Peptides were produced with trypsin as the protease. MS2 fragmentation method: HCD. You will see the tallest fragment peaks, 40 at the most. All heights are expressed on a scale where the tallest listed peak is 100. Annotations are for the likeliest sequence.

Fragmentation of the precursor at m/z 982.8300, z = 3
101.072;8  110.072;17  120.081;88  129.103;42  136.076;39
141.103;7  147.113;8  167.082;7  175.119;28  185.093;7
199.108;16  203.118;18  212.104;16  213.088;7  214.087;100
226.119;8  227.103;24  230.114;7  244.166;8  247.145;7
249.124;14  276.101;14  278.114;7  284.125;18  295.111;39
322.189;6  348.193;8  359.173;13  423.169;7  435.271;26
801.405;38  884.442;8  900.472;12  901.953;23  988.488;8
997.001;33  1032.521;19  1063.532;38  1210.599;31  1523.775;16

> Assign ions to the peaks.
mz,ion
101.07,imm. Q
110.07,imm. H
120.08,imm. F
136.08,imm. Y
175.12,y(1)
199.11,internal PE-CO
212.10,internal QT-H2O
227.10,internal PE
230.11,internal QT
247.15,internal FV
249.12,internal TF
276.10,internal M[+15.9949]Q
284.13,internal PEG
295.11,b(2)
322.19,y(2)
348.19,internal TFV
359.17,b(3)-CH4SO
423.17,b(3)
435.27,y(3)
801.41,y(6)
900.47,y(7)
988.49,y(17)-NH3^2+
997.00,y(17)^2+
1032.52,y(18)^2+
1063.53,y(8)
1210.60,y(9)
1523.78,y(12)

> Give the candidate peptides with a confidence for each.
FM[+15.9949]QTFVLAPEGSVANKFYVHNDIFR (99%)

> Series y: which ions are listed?
y1, y2, y3, y6, y7, y8, y9, y12, y17 and y18.